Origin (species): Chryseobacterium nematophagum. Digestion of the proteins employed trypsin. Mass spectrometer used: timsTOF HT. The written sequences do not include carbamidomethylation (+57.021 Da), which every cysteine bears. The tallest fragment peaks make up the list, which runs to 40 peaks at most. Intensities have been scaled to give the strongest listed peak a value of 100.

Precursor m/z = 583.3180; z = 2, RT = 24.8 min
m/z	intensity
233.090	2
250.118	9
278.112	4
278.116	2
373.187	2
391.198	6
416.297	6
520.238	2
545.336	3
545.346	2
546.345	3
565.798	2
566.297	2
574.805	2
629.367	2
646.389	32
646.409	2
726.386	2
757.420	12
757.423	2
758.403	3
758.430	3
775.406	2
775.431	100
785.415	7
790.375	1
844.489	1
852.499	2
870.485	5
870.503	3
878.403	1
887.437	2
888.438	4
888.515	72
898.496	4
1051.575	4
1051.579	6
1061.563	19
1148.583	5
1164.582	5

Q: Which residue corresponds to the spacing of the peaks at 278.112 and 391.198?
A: Subtraction gives 113.086, which matches the residue mass of leucine or isoleucine (L/I) (113.084).

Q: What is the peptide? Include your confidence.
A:
* NYIETEIKR 99%

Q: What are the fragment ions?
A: a2 = 250.118, b2 = 278.112, b3-H2O = 373.187, b3 = 391.198, y3 = 416.297, b4 = 520.238, y4 = 545.336, prec-NH3^2 = 574.805, y5-NH3 = 629.367, y5 = 646.389, y6-H2O = 757.420, y6-NH3 = 758.403, y6-H2O+i = 758.430, y6 = 775.431, y7-H2O = 870.503, y7 = 888.515, y8 = 1051.579